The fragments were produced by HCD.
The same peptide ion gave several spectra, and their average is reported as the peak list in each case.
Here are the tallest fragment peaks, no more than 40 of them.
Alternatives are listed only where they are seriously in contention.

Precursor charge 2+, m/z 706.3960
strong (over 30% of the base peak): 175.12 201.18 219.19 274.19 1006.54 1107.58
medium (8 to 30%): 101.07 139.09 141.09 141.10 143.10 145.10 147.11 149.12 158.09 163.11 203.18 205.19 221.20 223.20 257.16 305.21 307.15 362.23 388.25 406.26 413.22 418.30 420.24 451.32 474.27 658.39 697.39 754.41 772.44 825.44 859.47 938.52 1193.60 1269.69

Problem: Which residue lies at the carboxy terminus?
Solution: Arginine (R).

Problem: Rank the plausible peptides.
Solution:
  [+304.2054]-TFSNAIAEVR [99%]

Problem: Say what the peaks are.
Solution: y1-NH3 at 158.09 | y1 at 175.12 | y2-NH3 at 257.16 | y2 at 274.19 | tag ion at 305.21 | b1 at 406.26 | y4 at 474.27 | y6 at 658.39 | prec-H2O++ at 697.39 | b4 at 754.41 | y7 at 772.44 | b5 at 825.44 | y8 at 859.47 | b6 at 938.52 | y9 at 1006.54